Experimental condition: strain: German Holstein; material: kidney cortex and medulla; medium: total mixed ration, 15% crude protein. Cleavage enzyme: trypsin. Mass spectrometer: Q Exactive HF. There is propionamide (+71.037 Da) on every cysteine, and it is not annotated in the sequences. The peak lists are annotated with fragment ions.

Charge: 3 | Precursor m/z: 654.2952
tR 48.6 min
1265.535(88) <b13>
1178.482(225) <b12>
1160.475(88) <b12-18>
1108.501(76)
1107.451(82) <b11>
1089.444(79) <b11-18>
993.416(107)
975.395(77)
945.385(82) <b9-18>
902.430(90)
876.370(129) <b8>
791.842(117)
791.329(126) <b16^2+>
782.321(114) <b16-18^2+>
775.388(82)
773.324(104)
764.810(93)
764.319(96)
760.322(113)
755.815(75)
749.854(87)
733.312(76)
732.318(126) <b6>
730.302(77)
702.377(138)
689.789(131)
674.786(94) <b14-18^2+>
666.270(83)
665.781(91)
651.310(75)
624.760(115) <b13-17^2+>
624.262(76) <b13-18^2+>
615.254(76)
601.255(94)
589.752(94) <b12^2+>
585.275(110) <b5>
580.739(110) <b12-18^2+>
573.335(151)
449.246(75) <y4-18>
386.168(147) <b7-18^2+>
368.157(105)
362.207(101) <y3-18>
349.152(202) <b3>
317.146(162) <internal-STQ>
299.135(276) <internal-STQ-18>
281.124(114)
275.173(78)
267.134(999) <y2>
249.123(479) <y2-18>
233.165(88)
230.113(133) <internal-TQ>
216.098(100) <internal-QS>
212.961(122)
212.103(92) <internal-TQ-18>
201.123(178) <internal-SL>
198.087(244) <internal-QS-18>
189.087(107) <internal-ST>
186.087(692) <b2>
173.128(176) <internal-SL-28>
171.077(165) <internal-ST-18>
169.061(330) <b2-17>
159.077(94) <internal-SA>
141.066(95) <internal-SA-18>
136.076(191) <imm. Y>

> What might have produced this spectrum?
GQYVHM(ox)GSSGSASTQSLFT
Probability: 98%

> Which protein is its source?
Fructose-bisphosphate aldolase B (ALDOB, Q3T0S5), residues 341 to 359.

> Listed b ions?
b2, b3, b5, b6, b8, b11, b12, b13 and b16.